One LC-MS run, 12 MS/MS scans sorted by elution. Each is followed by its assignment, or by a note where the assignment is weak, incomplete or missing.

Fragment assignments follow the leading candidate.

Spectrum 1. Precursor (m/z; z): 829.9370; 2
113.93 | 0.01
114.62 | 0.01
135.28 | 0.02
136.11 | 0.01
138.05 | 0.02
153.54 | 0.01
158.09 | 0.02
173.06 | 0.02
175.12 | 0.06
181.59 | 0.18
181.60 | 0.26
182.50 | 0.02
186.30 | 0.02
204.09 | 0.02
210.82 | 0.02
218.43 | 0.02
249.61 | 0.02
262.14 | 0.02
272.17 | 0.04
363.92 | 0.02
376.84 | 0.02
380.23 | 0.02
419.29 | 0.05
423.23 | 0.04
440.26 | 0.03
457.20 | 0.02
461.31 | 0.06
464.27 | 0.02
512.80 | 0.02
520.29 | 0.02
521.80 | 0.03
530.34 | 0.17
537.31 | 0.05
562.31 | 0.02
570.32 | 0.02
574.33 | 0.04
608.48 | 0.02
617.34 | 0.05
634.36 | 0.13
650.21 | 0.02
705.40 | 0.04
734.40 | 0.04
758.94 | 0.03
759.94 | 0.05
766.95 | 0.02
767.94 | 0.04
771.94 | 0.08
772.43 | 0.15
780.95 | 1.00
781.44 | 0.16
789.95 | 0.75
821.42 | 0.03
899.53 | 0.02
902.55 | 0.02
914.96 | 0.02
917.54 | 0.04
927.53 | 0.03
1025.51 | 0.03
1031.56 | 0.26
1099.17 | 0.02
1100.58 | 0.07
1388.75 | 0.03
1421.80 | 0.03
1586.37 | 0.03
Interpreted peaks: 158.09 = y1-NH3, 175.12 = y1, 423.23 = y4-NH3, 440.26 = y4, 461.31 = b1, 464.27 = b6-H3PO4++, 512.80 = b7-H3PO4++, 520.29 = y5-NH3, 530.34 = b2-H3PO4, 537.31 = y5, 617.34 = y6-NH3, 634.36 = y6, 705.40 = y7, 780.95 = precursor-H3PO4++, 821.42 = precursor-NH3++, 927.53 = b6-H3PO4, 1025.51 = b6, 1031.56 = y10, 1100.58 = y11-H3PO4
Likeliest peptide: [+304.2071]-RS[+79.9663]PTQAPPPPAR, probability 99%
Calculated mass: 1657.8626 Da | Backbone bonds with an ion: 7 of 11 | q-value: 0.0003

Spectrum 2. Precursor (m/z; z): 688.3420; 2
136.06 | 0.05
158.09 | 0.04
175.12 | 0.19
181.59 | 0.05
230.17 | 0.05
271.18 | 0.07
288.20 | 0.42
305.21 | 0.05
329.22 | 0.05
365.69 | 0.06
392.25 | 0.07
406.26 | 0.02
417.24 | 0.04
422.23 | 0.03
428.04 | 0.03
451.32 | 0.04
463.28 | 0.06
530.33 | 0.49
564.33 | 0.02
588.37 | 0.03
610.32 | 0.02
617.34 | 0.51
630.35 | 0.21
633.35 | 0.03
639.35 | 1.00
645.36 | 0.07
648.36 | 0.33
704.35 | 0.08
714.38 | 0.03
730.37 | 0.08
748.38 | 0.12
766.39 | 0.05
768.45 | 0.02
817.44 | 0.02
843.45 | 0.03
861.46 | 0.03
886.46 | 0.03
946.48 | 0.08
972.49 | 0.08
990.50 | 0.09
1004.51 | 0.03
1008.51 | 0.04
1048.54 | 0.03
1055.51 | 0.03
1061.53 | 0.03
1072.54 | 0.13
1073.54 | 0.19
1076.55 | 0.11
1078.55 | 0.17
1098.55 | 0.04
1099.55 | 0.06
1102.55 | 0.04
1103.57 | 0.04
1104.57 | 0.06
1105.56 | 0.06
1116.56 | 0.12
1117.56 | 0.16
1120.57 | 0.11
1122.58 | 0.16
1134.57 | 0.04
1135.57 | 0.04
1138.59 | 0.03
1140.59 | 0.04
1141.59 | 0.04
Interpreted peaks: 158.09 = y1-NH3, 175.12 = y1, 271.18 = y2-NH3, 288.20 = y2, 305.21 = intact tag, 392.25 = b1, 417.24 = y3, 463.28 = b2, 530.33 = y4, 564.33 = b3, 633.35 = b4-H3PO4, 639.35 = precursor-H3PO4++, 645.36 = y5, 714.38 = y6-H3PO4, 748.38 = b5-H3PO4, 861.46 = b6-H3PO4, 886.46 = y8-H3PO4, 990.50 = b7-H3PO4
Likeliest peptide: [+304.2071]-SATS[+79.9663]DLELR, probability 99%
Calculated mass: 1374.6717 Da | Backbone bonds with an ion: 8 of 8 | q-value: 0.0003

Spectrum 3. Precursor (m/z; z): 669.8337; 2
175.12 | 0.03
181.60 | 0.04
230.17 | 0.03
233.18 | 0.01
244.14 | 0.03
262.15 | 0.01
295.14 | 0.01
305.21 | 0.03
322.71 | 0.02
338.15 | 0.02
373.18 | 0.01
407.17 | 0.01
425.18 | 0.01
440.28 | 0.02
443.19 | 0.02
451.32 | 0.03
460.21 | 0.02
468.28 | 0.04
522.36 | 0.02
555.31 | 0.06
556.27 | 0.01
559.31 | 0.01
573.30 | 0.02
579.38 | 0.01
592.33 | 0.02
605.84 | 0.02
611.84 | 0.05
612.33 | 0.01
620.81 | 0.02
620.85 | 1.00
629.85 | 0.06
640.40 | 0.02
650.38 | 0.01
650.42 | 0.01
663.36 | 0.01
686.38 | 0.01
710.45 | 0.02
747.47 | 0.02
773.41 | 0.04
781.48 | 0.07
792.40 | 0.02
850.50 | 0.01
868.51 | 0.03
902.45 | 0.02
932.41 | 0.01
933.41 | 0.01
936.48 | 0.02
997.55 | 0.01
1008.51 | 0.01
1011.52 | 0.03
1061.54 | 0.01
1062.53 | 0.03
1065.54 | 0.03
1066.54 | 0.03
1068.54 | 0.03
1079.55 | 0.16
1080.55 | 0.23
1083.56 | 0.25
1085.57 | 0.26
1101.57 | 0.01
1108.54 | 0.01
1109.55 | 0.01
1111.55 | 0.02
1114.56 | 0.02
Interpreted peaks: 175.12 = y1, 244.14 = y2-H3PO4, 305.21 = intact tag, 373.18 = y3-H3PO4, 440.28 = a1, 460.21 = y4-H3PO4, 468.28 = b1, 555.31 = b2, 573.30 = y5-H3PO4, 620.85 = precursor-H3PO4++, 640.40 = a3, 650.38 = b3-H2O, 686.38 = y6-H3PO4, 773.41 = y7-H3PO4, 781.48 = b4, 850.50 = b5-H2O, 868.51 = b5, 997.55 = b6
Likeliest peptide: [+304.2071]-YSILSES[+79.9663]R, probability 98%
Calculated mass: 1337.6553 Da | Backbone bonds with an ion: 6 of 7 | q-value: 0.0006

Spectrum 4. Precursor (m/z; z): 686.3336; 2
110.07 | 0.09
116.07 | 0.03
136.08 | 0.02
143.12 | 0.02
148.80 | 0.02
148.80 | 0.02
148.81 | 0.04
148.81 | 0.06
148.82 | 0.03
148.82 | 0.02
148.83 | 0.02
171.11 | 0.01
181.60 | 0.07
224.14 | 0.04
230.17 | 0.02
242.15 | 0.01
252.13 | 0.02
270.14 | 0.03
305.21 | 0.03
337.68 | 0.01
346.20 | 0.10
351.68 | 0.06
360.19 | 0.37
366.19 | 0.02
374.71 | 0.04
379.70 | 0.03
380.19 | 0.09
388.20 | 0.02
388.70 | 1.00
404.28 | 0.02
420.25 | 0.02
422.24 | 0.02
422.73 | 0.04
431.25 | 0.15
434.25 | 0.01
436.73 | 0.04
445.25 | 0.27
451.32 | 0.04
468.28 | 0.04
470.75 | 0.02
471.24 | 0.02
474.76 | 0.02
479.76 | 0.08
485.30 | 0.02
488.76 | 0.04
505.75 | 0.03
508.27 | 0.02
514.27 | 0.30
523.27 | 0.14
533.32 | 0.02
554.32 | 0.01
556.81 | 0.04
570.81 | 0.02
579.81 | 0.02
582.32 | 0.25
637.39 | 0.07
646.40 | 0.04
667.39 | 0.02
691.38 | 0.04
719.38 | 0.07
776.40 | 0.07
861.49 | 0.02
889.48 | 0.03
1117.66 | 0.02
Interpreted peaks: 110.07 = imm H, 116.07 = y1, 136.08 = imm Y, 143.12 = internal-GL-CO, 171.11 = internal-GL, 305.21 = intact tag, 379.70 = b4-H2O++, 380.19 = b4-NH3++, 388.70 = b4++, 436.73 = b5-NH3++, 445.25 = b5++, 468.28 = b1, 479.76 = b6-H3PO4++, 523.27 = b7-H3PO4++, 554.32 = a2, 579.81 = b8-H3PO4++, 582.32 = b2, 691.38 = a3, 719.38 = b3, 776.40 = b4, 861.49 = a5, 889.48 = b5
Likeliest peptide: [+304.2071]-YNHGLS[+79.9663]SLP, probability 60%; else [+304.2071]-YNHGLSS[+79.9663]LP, probability 40%
The fragments leave the site open.

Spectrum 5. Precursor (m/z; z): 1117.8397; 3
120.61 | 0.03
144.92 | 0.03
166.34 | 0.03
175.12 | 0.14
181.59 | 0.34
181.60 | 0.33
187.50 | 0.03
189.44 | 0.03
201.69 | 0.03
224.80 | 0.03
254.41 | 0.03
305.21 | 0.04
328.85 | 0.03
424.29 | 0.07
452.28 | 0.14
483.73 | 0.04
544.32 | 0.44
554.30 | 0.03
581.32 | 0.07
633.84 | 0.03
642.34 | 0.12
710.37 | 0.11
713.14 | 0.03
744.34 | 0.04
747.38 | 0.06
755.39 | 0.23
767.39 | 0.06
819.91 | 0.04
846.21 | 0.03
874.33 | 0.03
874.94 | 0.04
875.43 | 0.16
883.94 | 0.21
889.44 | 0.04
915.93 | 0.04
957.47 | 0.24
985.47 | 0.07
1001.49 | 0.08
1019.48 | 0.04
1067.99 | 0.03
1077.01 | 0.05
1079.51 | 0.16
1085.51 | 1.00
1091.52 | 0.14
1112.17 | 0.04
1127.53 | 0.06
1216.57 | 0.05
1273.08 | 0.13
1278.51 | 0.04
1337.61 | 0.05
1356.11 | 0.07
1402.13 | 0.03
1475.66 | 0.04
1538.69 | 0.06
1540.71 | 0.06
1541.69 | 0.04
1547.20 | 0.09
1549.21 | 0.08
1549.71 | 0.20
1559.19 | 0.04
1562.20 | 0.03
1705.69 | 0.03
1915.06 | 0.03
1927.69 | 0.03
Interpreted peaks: 175.12 = y1, 305.21 = intact tag, 424.29 = a1, 452.28 = b1, 544.32 = y5, 581.32 = b2, 633.84 = y13-NH3++, 642.34 = y13++, 710.37 = b3, 755.39 = y15++, 767.39 = b4, 819.91 = y16++, 874.94 = y17-H2O++, 875.43 = y17-NH3++, 883.94 = y17++, 957.47 = y10, 1001.49 = b6, 1019.48 = y20-H3PO4++, 1112.17 = precursor-NH3+++, 1216.57 = b8
Likeliest peptide: [+304.2071]-FEEGSFTNSS[+79.9663]DQEPEGLRPSGGDVQAAR, probability 50%; else [+304.2071]-FEEGSFTNS[+79.9663]SDQEPEGLRPSGGDVQAAR, probability 35%
The fragments leave the site open.

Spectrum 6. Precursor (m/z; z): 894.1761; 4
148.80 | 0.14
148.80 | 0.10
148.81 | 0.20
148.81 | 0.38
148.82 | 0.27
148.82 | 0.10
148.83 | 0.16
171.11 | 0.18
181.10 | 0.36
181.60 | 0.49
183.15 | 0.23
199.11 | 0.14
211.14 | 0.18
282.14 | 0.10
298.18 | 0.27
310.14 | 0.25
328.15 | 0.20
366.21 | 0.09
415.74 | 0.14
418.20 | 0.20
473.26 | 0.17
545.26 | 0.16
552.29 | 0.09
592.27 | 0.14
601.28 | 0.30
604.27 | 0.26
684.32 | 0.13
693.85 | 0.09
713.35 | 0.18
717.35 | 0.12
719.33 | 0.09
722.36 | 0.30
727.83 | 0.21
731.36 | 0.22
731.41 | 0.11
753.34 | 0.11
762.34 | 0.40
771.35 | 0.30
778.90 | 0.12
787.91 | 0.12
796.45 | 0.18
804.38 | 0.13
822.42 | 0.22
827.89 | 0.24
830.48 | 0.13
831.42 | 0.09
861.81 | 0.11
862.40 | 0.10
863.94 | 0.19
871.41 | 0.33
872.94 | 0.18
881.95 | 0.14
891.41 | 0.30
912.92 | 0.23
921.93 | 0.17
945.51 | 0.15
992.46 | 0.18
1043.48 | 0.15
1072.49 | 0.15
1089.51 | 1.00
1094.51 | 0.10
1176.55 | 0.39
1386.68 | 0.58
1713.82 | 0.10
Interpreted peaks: 171.11 = internal-LG, 181.10 = internal-TP-H2O, 183.15 = internal-PL-CO, 199.11 = internal-TP, 211.14 = internal-PL, 298.18 = internal-PLS, 310.14 = internal-PTE-H2O, 328.15 = internal-PTE, 366.21 = b4-H3PO4++, 415.74 = b5-H3PO4++, 418.20 = y3, 473.26 = b6-H3PO4++, 545.26 = y10++, 552.29 = b8-H3PO4++, 592.27 = b8-H2O++, 601.28 = b8++, 604.27 = y5, 684.32 = b10-H2O++, 693.85 = y13++, 717.35 = y6, 727.83 = b11-H2O++, 731.36 = b12-H3PO4++, 731.41 = b4-H3PO4, 771.35 = b12-H2O++, 787.91 = b13-H3PO4++, 804.38 = y7, 827.89 = b13-H2O++, 830.48 = b5-H3PO4, 831.42 = b14-H3PO4++, 871.41 = b14-H2O++, 881.95 = b15-H3PO4++, 891.41 = y8, 921.93 = b15-H2O++, 945.51 = b6-H3PO4, 992.46 = y9, 1043.48 = b6, 1072.49 = y10-NH3, 1089.51 = y10, 1094.51 = b18++, 1176.55 = y11, 1386.68 = y13, 1713.82 = y16
Likeliest peptide: [+304.2071]-RSNS[+79.9663]VDTGPSSSLSTPTEPLSPTSSLGEERN, probability 55%; else [+304.2071]-RS[+79.9663]NSVDTGPSSSLSTPTEPLSPTSSLGEERN, probability 40%
The fragments leave the site open.

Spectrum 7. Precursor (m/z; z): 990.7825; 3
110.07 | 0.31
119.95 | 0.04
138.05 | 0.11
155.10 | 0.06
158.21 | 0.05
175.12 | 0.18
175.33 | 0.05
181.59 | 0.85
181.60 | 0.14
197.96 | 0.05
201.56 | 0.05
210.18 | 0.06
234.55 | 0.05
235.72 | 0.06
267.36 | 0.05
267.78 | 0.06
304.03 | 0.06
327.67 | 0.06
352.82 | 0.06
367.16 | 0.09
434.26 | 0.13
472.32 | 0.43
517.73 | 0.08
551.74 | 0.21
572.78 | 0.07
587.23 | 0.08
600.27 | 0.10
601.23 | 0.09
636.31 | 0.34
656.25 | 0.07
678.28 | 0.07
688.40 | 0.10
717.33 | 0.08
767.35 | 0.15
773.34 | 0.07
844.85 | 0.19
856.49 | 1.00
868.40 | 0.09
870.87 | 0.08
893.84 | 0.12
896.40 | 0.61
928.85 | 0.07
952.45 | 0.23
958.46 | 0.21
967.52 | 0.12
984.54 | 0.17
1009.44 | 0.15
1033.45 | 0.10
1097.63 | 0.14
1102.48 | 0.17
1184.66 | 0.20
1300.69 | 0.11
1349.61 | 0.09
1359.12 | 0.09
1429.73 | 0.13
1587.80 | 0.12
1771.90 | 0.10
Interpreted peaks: 110.07 = imm H, 175.12 = y1, 434.26 = b1, 472.32 = y4, 551.74 = b7-H3PO4++, 587.23 = internal-PSGTED, 600.27 = b8-H3PO4++, 636.31 = b3, 688.40 = y6, 767.35 = b4, 844.85 = b13-H3PO4++, 856.49 = y8, 868.40 = a5, 893.84 = b13++, 896.40 = b5, 967.52 = y9-NH3, 984.54 = y9, 1033.45 = b6, 1097.63 = y10, 1184.66 = y11, 1349.61 = b23-H3PO4++
Likeliest peptide: [+304.2071]-ESDMEHS[+79.9663]PSGTEDSLQPATDLLAR, probability 99%
Calculated mass: 2969.3286 Da | Backbone bonds with an ion: 12 of 23 | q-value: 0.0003

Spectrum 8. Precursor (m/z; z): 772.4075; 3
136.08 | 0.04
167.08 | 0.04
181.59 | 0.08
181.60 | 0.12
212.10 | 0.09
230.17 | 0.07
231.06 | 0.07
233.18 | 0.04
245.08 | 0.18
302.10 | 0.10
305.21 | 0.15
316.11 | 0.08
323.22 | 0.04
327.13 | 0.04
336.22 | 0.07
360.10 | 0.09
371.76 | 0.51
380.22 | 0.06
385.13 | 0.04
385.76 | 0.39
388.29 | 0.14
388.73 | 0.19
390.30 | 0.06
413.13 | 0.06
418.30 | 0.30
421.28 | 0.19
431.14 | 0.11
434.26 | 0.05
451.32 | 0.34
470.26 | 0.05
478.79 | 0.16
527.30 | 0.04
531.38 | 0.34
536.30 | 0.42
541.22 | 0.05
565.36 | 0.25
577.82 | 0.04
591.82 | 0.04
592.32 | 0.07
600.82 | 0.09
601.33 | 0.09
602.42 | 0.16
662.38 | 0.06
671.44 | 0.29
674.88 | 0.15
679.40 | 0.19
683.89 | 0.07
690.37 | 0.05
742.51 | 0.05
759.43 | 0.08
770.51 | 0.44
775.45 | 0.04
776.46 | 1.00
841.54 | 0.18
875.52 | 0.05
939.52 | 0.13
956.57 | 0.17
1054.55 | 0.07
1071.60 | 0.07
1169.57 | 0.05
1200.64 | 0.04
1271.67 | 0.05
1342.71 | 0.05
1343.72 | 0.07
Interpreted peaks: 212.10 = internal-PN, 231.06 = internal-DD, 245.08 = internal-DE, 302.10 = internal-ADD, 305.21 = intact tag, 316.11 = internal-DEA, 360.10 = internal-DDE, 380.22 = y4-NH3++, 388.73 = y4++, 390.30 = a1, 418.30 = b1, 431.14 = internal-ADDE, 451.32 = y1, 531.38 = b2, 565.36 = y2, 602.42 = b3, 662.38 = y3-NH3, 671.44 = b4-H3PO4, 679.40 = y3, 759.43 = y4-NH3, 770.51 = b5-H3PO4, 776.46 = y4, 841.54 = b6-H3PO4, 875.52 = y5, 939.52 = b6, 956.57 = b7-H3PO4, 1054.55 = b7, 1071.60 = b8-H3PO4, 1169.57 = b8, 1200.64 = b9-H3PO4, 1271.67 = b10-H3PO4, 1342.71 = b11-H3PO4, 1343.72 = b11-H3PO4 M+1
Likeliest peptide: [+304.2071]-LIAS[+79.9663]VADDEAAVPNNK[+304.2071], probability 99%
Calculated mass: 2314.2067 Da | Backbone bonds with an ion: 11 of 15 | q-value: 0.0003

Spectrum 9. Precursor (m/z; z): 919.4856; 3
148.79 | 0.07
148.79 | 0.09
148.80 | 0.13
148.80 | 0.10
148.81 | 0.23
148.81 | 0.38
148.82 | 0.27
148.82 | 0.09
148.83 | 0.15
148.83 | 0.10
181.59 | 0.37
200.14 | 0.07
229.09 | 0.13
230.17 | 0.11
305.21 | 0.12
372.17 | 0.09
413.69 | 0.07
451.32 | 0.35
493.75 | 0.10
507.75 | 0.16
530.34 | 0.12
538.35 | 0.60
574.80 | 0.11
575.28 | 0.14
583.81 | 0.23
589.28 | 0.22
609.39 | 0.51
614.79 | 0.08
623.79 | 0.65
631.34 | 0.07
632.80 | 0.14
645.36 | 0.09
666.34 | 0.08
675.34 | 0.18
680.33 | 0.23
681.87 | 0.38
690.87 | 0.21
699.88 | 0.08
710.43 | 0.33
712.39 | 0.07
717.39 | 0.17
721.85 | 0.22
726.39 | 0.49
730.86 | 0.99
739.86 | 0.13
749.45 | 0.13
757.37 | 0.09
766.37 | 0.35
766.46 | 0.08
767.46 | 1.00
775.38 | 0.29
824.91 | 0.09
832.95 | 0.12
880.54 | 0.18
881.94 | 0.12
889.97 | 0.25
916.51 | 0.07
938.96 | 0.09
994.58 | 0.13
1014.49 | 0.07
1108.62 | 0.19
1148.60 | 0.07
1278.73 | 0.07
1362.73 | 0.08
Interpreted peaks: 229.09 = internal-NN, 305.21 = intact tag, 372.17 = b3++, 413.69 = b4-H2O++, 451.32 = y1, 507.75 = b6++, 530.34 = b2-H3PO4, 538.35 = y2, 583.81 = b8-H3PO4++, 589.28 = b7++, 609.39 = y3, 623.79 = b8-H2O++, 632.80 = b8++, 645.36 = b3-H3PO4, 680.33 = b9-H2O++, 690.87 = b10-H3PO4++, 710.43 = y4, 726.39 = b11-H3PO4++, 730.86 = b10-H2O++, 739.86 = b10++, 749.45 = y5-H2O, 766.37 = b11-H2O++, 767.46 = y5, 775.38 = b11++, 824.91 = b12++, 832.95 = b13-H3PO4++, 880.54 = y6, 881.94 = b13++, 889.97 = b14-H3PO4++, 916.51 = b6-H3PO4, 938.96 = b14++, 994.58 = y7, 1014.49 = b6, 1108.62 = y8, 1278.73 = y10
Likeliest peptide: [+304.2071]-RS[+79.9663]DTGLYSITAVNNLGTASK[+304.2071], probability 90%; else [+304.2071]-RSDT[+79.9663]GLYSITAVNNLGTASK[+304.2071], probability 10%
The fragments leave the site open.
Calculated mass: 2755.4403 Da | Backbone bonds with an ion: 14 of 19 | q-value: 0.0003

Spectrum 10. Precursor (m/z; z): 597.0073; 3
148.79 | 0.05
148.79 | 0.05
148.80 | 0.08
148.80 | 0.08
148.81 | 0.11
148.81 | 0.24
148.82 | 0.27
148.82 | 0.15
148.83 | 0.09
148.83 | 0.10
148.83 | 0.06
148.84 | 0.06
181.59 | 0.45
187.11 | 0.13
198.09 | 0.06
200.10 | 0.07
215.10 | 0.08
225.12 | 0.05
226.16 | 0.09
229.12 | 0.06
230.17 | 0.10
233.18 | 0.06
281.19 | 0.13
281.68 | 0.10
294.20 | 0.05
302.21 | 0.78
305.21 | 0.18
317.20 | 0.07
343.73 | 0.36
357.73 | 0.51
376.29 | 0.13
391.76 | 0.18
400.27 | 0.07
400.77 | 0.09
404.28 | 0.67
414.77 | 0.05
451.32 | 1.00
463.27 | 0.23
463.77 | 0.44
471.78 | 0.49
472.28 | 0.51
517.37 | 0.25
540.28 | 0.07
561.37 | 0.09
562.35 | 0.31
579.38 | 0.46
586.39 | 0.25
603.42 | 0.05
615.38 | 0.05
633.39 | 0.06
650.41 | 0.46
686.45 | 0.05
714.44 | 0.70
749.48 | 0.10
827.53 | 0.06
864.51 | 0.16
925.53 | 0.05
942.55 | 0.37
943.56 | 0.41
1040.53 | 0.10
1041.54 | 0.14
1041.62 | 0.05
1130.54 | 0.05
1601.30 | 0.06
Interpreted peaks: 187.11 = internal-DV-CO, 200.10 = internal-AQ, 215.10 = internal-DV, 226.16 = y1++, 229.12 = internal-ID, 281.68 = y2-NH3++, 305.21 = intact tag, 317.20 = y3-NH3++, 376.29 = a1, 404.28 = b1, 451.32 = y1, 517.37 = b2, 561.37 = y2-H2O, 562.35 = y2-NH3, 579.38 = y2, 586.39 = b3-H3PO4, 633.39 = y3-NH3, 650.41 = y3, 714.44 = b4-H3PO4, 749.48 = y4, 827.53 = b5-H3PO4, 864.51 = y5, 942.55 = b6-H3PO4, 943.56 = b6-H3PO4 M+1, 1040.53 = b6, 1041.62 = b7-H3PO4
Likeliest peptide: [+304.2071]-VLS[+79.9663]QIDVAQK[+304.2071], probability 99%
Calculated mass: 1788.0043 Da | Backbone bonds with an ion: 7 of 9 | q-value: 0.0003

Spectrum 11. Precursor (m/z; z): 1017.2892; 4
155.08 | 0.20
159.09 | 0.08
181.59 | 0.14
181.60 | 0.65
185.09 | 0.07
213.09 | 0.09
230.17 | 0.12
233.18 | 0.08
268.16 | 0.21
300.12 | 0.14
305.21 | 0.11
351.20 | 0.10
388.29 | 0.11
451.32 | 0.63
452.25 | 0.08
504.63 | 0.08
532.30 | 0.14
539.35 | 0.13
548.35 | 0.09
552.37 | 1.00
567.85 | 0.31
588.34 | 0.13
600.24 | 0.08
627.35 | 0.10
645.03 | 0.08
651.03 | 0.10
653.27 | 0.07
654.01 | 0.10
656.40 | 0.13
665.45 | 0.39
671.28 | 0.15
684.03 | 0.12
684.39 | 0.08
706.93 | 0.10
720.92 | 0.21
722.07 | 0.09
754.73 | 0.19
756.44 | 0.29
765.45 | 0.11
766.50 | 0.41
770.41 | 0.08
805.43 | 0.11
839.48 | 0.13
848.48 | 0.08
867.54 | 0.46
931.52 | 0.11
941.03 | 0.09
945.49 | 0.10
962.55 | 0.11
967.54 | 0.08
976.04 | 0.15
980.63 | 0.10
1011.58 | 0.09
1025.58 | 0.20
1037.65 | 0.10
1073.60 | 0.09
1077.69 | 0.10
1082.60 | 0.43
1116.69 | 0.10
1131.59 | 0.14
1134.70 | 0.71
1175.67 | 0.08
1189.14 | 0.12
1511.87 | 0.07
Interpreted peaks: 155.08 = internal-PG, 159.09 = imm W, 185.09 = internal-PS, 213.09 = internal-PD, 268.16 = internal-PGL, 300.12 = internal-PDS, 305.21 = intact tag, 451.32 = y1, 532.30 = b3-H3PO4, 539.35 = b5-H3PO4++, 552.37 = y2, 567.85 = y8++, 588.34 = b5++, 600.24 = internal-PDSWN, 656.40 = b7-H3PO4++, 665.45 = y3, 671.28 = internal-PDSWNA, 720.92 = b8-H3PO4++, 754.73 = b16+++, 756.44 = b9-H3PO4++, 766.50 = y4, 805.43 = b9++, 848.48 = b11-H3PO4++, 867.54 = y5, 976.04 = b14-H3PO4++, 980.63 = y6, 1025.58 = b15-H3PO4++, 1037.65 = y7, 1077.69 = b5-H3PO4, 1082.60 = b16-H3PO4++, 1116.69 = y8-H2O, 1131.59 = b16++, 1134.70 = y8, 1175.67 = b5, 1511.87 = b9-H3PO4
Likeliest peptide: [+304.2071]-S[+79.9663]ASIK[+304.2071]PHEAPSPSAVNPDSWNAPGLTTLTK[+304.2071], probability 55%; else [+304.2071]-SAS[+79.9663]IK[+304.2071]PHEAPSPSAVNPDSWNAPGLTTLTK[+304.2071], probability 45%
The fragments leave the site open.

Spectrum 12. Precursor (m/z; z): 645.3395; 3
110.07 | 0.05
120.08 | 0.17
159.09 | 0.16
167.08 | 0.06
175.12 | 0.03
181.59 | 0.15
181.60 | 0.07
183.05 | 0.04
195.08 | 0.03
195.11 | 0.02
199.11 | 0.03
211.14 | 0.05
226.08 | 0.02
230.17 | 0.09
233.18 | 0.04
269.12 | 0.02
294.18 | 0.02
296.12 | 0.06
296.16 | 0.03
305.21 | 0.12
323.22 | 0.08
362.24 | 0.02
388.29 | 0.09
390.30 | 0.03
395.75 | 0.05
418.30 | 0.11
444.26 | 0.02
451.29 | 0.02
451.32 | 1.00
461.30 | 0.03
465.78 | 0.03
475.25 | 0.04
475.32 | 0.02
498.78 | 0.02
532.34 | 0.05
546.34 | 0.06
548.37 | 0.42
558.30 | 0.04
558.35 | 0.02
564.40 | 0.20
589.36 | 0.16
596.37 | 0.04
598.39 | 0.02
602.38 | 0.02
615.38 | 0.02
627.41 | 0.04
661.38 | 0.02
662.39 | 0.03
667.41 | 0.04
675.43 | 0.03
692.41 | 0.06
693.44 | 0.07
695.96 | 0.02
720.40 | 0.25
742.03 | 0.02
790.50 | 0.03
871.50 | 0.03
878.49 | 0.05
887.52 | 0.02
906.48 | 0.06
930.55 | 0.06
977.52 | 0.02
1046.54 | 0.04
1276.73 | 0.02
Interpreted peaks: 159.09 = imm W, 305.21 = intact tag, 390.30 = a1, 395.75 = y4++, 418.30 = b1, 451.32 = y1, 465.78 = y6-H3PO4++, 475.32 = b2, 564.40 = y2, 589.36 = b3, 675.43 = y3-H2O, 692.41 = a4, 693.44 = y3, 720.40 = b4, 790.50 = y4, 878.49 = a5, 906.48 = b5, 930.55 = y6-H3PO4, 977.52 = b6, 1046.54 = b7-H3PO4
Likeliest peptide: [+304.2071]-IGNMWAS[+79.9663]PELK[+304.2071], probability 99%
Calculated mass: 1933.0030 Da | Backbone bonds with an ion: 10 of 10 | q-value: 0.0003

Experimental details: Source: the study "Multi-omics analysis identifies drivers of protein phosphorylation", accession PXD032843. Origin (species): Mus musculus. Urea lysis, reduction/alkylation, Lys-C/trypsin digestion, TMT16plex (heart, kidney) or TMT11plex (liver) labelling with pooled reference channel, Fe-NTA phosphopeptide enrichment; nanoLC on Orbitrap Eclipse/Lumos, SPS-MS3, FAIMS. Sample conditions: strain: Collaborative Cross strains (mixed in multiplex); material: heart; treatment: fasted 6 hours; extract: Fe-NTA phosphopeptide enrichment; multiplexed samples: male and female mice of 58 Collaborative Cross strains plus pooled reference. enzyme=trypsin. Dissociation method: HCD.